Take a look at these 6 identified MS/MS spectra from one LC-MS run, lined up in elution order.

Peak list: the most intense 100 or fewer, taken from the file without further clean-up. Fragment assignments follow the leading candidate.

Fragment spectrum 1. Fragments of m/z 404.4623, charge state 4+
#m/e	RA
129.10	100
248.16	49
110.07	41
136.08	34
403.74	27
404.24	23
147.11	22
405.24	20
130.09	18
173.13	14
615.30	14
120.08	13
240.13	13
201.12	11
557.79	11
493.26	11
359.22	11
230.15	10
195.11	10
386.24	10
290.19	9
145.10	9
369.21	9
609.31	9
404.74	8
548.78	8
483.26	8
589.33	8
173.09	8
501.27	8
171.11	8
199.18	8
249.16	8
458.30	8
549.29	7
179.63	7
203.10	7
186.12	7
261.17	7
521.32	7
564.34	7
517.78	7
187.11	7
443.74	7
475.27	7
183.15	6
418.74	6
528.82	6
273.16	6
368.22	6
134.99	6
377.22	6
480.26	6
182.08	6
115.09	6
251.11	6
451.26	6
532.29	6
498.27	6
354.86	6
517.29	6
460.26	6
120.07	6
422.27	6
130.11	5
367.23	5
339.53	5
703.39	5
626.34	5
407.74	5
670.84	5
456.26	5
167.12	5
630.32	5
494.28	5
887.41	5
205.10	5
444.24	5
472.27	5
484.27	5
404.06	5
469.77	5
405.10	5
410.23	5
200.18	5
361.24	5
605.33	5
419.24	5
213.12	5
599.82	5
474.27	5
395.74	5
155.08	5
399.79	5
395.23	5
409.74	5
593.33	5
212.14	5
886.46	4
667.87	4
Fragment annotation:
110.07  imm. H
615.30  y10(2+)
557.79  y9(2+)
493.26  y8(2+)
386.24  b4
369.21  b4-NH3
548.78  y9-H2O(2+)
483.26  b5-H2O
501.27  b5
186.12  b2
443.74  y7(2+)
273.16  b3
368.22  b4-H2O
377.22  y6-H2O(2+)
251.11  y2
120.07  y1
630.32  b6
444.24  y7(2+) isotope
484.27  b5-H2O isotope
605.33  b11-H2O(2+)
886.46  y7
Proposed peptides:
#1 KGSIDEVDKRVHMT (99%)
PTMs: none
Explained intensity: 20%
Neutral mass: 1613.820 Da

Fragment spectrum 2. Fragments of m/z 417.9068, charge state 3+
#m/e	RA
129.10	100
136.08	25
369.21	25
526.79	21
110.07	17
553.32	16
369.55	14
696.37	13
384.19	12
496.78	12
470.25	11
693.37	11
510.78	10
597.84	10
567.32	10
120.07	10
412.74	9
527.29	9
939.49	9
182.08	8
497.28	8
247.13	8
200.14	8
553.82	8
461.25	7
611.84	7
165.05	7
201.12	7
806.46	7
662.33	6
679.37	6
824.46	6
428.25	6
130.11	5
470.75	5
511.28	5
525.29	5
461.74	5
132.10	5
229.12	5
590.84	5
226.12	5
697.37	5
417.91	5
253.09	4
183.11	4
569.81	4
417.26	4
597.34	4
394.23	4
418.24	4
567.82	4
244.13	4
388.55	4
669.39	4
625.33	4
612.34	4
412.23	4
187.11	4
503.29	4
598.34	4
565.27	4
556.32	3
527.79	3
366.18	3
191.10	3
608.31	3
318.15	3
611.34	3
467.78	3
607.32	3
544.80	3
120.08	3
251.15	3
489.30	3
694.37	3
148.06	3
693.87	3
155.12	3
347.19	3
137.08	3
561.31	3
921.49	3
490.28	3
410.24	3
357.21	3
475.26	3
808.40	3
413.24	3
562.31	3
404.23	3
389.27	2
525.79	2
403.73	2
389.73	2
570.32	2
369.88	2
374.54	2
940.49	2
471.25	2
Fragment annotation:
369.21  b7-H2O(2+)
526.79  y9(2+)
110.07  imm. H
696.37  y6
384.19  y3
470.25  y8(2+)
412.74  y7(2+)
527.29  y9(2+) isotope
939.49  y8
247.13  y2
200.14  b2
461.25  y8-H2O(2+)
806.46  y7-H2O
824.46  y7
428.25  b4
470.75  y8(2+) isotope
132.10  y1
229.12  y2-H2O
590.84  y10(2+)
697.37  y6 isotope
417.91  parent(3+)
183.11  b2-NH3
394.23  y10(3+)
418.24  parent(3+) isotope
625.33  y5
412.23  parent-NH3(3+)
503.29  b9(2+)
527.79  y9(2+) 2nd isotope
366.18  y3-H2O
608.31  y5-NH3
607.32  y5-H2O
410.24  b4-H2O
357.21  internal KLD
413.24  y7(2+) isotope
404.23  y7-NH3(2+)
403.73  y7-H2O(2+)
940.49  y8 isotope
471.25  y8(2+) 2nd isotope
Proposed peptides:
#1 AKLDKAQIHDL (99%)
PTMs: none
Explained intensity: 37%
Neutral mass: 1250.699 Da

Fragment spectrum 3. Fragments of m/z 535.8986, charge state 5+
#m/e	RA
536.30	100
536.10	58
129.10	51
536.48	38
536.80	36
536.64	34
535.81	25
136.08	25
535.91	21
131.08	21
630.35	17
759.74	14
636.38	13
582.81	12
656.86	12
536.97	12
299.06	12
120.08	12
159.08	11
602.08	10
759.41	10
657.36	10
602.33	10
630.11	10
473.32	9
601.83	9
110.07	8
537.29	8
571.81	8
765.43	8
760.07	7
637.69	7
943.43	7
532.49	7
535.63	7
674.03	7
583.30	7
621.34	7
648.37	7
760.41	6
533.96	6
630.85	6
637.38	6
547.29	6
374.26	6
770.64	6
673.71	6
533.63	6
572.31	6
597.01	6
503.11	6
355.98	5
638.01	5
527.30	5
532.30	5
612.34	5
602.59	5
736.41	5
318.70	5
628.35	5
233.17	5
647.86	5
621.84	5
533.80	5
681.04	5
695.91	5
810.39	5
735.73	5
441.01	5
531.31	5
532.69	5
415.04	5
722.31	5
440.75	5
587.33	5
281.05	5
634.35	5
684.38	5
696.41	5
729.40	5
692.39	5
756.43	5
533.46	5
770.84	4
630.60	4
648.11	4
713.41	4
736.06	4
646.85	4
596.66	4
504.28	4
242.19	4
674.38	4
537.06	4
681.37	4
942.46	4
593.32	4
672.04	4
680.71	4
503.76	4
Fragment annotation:
136.08  imm. Y
131.08  a2
759.74  y20(3+) isotope
636.38  y5
582.81  y10(2+)
159.08  b2
759.41  y20(3+)
473.32  y4
765.43  y6
760.07  y20(3+) 2nd isotope
637.69  b18(3+)
532.49  parent-NH3(5+)
583.30  y10(2+) isotope
760.41  y20(3+) 3rd isotope
637.38  y5 isotope
547.29  y9(2+)
374.26  y3
673.71  y18(3+)
532.30  parent-H2O(5+)
318.70  y5(2+)
735.73  y19(3+)
532.69  parent-NH3(5+) isotope
692.39  b13(2+)
756.43  b14(2+)
736.06  y19(3+) isotope
646.85  y11(2+)
680.71  b19(3+)
Proposed peptides:
#1 SALKAWGGKKENLKAAQEEYVKRA (99%)
PTMs: none
Explained intensity: 23%
Neutral mass: 2674.457 Da

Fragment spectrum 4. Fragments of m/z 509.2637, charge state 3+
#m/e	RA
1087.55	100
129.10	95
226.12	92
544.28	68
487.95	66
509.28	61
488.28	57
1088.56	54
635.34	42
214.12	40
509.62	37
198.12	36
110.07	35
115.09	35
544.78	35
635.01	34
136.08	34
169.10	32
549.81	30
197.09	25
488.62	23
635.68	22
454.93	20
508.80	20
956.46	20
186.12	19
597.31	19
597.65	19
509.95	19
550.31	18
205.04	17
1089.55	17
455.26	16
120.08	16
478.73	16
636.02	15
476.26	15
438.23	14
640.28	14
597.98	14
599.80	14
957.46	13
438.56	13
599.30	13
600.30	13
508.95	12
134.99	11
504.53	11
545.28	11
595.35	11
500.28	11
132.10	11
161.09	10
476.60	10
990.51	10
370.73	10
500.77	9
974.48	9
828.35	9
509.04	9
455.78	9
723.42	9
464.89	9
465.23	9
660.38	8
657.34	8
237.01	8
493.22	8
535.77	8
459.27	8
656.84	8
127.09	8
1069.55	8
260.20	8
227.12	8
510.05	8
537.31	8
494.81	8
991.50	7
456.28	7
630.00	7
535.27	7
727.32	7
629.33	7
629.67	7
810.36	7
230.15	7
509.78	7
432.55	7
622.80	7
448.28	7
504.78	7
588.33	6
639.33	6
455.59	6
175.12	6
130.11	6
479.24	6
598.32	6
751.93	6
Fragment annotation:
1087.55  y10
544.28  y10(2+)
1088.56  y10 isotope
214.12  b2
110.07  imm. H
544.78  y10(2+) isotope
197.09  b2-NH3
186.12  a2
1089.55  y10 2nd isotope
120.08  imm. F
438.23  y12(3+)
640.28  internal PSNGHF
599.80  y11-NH3(2+)
438.56  y12(3+) isotope
599.30  y11-H2O(2+)
600.30  y11-NH3(2+) isotope
545.28  y10(2+) 2nd isotope
595.35  y5
132.10  y1
990.51  y9
657.34  y12(2+) isotope
493.22  internal PSNGH
535.77  y10-NH3(2+)
656.84  y12(2+)
1069.55  y10-H2O
260.20  y2
535.27  y10-H2O(2+)
448.28  y4
Proposed peptides:
#1 VNPQPSNGHFSTKI (99%)
PTMs: none
Explained intensity: 32%
Neutral mass: 1524.769 Da

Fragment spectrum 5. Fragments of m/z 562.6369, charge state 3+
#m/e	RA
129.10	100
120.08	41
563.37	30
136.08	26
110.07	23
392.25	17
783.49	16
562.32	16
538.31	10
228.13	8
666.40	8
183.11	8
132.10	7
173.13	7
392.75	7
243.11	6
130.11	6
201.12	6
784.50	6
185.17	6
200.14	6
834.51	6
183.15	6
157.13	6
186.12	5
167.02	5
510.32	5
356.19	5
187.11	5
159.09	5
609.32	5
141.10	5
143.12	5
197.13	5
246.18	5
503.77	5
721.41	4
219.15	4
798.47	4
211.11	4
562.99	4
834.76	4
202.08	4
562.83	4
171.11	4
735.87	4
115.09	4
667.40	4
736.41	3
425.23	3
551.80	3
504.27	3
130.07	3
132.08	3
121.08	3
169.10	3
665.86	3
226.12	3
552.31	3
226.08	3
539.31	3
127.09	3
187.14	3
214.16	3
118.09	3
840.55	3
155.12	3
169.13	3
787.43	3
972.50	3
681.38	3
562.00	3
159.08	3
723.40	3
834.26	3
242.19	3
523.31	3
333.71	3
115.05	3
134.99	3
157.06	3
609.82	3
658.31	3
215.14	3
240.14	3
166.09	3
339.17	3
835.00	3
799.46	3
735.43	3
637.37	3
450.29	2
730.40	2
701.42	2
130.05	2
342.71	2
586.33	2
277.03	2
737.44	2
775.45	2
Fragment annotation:
120.08  imm. F
392.25  y7(2+)
783.49  y7
538.31  internal PRGNI
228.13  b2
666.40  internal PRGNIK
392.75  y7(2+) isotope
784.50  y7 isotope
200.14  a2
356.19  b3
609.32  y11(2+)
246.18  y2
211.11  b2-NH3
425.23  internal PRGN
551.80  y10(2+)
121.08  imm. F isotope
665.86  y12(2+)
552.31  y10(2+) isotope
539.31  internal PRGNI isotope
118.09  y1
609.82  y11(2+) isotope
339.17  b3-NH3
Proposed peptides:
#1 INQLDGFDPRGNIKV (99%)
PTMs: none
Explained intensity: 26%
Neutral mass: 1684.889 Da

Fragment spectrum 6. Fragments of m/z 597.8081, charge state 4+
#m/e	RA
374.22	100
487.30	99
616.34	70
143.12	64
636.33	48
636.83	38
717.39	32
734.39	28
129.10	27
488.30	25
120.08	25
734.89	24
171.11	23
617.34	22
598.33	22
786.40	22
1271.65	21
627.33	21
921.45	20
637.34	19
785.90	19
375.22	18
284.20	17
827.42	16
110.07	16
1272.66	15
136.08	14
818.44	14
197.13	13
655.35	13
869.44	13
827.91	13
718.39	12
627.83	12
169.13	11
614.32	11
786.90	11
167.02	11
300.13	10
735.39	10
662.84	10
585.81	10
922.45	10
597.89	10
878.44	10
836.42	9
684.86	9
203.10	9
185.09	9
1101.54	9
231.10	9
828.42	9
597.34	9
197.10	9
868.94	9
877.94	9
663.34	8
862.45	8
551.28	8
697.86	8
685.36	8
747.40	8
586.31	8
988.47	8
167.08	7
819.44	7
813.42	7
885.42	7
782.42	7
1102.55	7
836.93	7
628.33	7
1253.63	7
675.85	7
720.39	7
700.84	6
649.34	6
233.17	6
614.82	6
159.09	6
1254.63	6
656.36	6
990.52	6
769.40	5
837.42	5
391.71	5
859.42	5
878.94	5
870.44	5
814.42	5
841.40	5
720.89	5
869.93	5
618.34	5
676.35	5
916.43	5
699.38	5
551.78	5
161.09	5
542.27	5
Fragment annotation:
374.22  y4
487.30  y5
616.34  y6
143.12  a2
636.33  b11(2+)
636.83  b11(2+) isotope
717.39  y7
734.39  b13(2+)
488.30  y5 isotope
120.08  imm. F
734.89  b13(2+) isotope
171.11  b2
617.34  y6 isotope
786.40  b14(2+) isotope
1271.65  b11
627.33  b11-H2O(2+)
921.45  y9
637.34  b11(2+) 2nd isotope
785.90  b14(2+)
375.22  y4 isotope
284.20  b3
827.42  b15-H2O(2+)
110.07  imm. H
1272.66  b11 isotope
818.44  y8
197.13  internal PV
655.35  b6
827.91  b15-H2O(2+) isotope
718.39  y7 isotope
627.83  b11-H2O(2+) isotope
169.13  internal PV-CO
786.90  b14(2+) 2nd isotope
735.39  b13(2+) 2nd isotope
585.81  b10(2+)
922.45  y9 isotope
878.44  b16-H2O(2+) isotope
836.42  b15(2+)
684.86  b12(2+)
203.10  internal TT
185.09  internal TT-H2O
231.10  internal TE
828.42  b15-H2O(2+) 2nd isotope
877.94  b16-H2O(2+)
685.36  b12(2+) isotope
586.31  b10(2+) isotope
819.44  y8 isotope
836.93  b15(2+) isotope
628.33  b11-H2O(2+) 2nd isotope
1253.63  b11-H2O
675.85  b12-H2O(2+)
1254.63  b11-H2O isotope
656.36  b6 isotope
837.42  b15(2+) 2nd isotope
878.94  b16-H2O(2+) 2nd isotope
676.35  b12-H2O(2+) isotope
699.38  y7-H2O
161.09  y2
Proposed peptides:
#1 GILFSHPRDFTPVCTTELGRAA (99%)
PTMs: none
Explained intensity: 76%
Neutral mass: 2387.203 Da

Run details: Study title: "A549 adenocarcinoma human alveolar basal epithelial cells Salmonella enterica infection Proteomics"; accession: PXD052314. The study's record names Escherichia coli and Homo sapiens. Sample conditions: strain: A549; material: cells. The peptides went into the measurement without being digested by a protease. Run on Orbitrap Exploris 480, fragmented with HCD.